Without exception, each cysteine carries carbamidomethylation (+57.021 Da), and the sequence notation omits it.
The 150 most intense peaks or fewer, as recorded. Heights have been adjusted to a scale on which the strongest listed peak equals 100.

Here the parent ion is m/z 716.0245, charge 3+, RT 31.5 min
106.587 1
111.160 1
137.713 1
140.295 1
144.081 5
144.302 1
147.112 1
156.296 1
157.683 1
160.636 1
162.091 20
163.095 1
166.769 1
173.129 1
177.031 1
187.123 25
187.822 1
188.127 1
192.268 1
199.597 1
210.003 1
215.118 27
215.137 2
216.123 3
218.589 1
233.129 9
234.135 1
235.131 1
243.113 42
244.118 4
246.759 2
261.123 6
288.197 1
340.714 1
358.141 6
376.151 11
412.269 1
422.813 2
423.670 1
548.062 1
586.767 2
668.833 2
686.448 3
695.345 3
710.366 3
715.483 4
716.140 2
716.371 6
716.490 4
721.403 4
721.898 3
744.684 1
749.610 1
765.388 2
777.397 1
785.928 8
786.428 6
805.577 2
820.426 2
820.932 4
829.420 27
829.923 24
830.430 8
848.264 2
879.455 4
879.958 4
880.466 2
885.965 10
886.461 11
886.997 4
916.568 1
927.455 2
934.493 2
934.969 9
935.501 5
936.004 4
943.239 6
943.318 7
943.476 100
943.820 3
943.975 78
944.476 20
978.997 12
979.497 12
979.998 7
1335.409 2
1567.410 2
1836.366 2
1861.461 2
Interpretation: [Acetyl]-FADLSEAANRNNDALRQAK, probability 90%
PTMs: acetylation on the N-terminus | Calculated mass: 2145.0563 Da | Mass error: -2.2 ppm | Explained intensity: 67% | Bonds covered: 5 of 18 | From protein: Vimentin (VIM, P08670) | Location: 295-313 | Organism: Homo sapiens | Precursor neutral mass: 2145.052 Da | Residues the ladder does not order: S5-A18
What each peak is:
- 147.112: y_1
- 162.091: a_1
- 163.095: a_1 13C
- 233.129: a_2
- 234.135: a_2 13C
- 243.113: b_2-H2O
- 244.118: b_2-H2O 13C
- 261.123: b_2
- 358.141: b_3-H2O
- 376.151: b_3
- 777.397: y_14-NH3++
- 829.420: y_15++
- 829.923: y_15++ 13C
- 830.430: y_15++ 13C2
- 885.965: y_16++
- 886.461: y_16++ 13C
- 934.969: y_17-NH3++
- 943.476: y_17++
- 943.975: y_17++ 13C
- 944.476: y_17++ 13C2
- 978.997: y_18++
- 979.497: y_18++ 13C
- 979.998: y_18++ 13C2

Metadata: Material from Homo sapiens was analysed. Enzyme: trypsin. MS2 fragmentation method: HCD.